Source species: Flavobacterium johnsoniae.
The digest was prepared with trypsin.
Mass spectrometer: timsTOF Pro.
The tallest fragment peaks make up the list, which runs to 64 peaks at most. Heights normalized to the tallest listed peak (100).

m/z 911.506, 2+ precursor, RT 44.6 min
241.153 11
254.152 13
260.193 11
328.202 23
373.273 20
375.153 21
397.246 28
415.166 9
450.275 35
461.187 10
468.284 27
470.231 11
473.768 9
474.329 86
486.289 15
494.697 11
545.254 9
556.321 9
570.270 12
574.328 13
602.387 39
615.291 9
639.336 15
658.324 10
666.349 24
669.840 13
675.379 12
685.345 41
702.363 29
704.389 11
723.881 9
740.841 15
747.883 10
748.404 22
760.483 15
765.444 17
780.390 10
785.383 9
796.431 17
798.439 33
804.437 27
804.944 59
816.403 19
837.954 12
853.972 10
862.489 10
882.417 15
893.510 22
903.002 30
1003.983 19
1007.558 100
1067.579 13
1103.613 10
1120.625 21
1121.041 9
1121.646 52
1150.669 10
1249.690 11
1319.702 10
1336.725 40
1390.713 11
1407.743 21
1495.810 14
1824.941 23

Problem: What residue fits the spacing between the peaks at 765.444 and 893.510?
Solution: The distance between the peaks is 128.066, which fits the residue mass of glutamine (Q), 128.059.

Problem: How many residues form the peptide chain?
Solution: Residue count: 16.

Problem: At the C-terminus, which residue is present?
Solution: Lysine [K].

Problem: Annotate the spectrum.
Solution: 1007.558: y8; 474.329: y4; 1336.725: y11; 602.387: y5; 903.002: precursor-NH3^2+; 702.363: b7; 397.246: b4-H2O; 804.437: y14^2+; 468.284: b5-H2O; 893.510: y7; 1120.625: y9; 375.153: int SASE; 1407.743: y12; 765.444: y6; 486.289: b5; 1249.690: y10; 704.389: y12^2+; 260.193: y2; 1390.713: y12-NH3; 1319.702: y11-NH3; 747.883: y13^2+; 1103.613: y9-NH3

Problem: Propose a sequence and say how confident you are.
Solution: TILSASEINQYQTLIK
Confidence: almost certain, 99%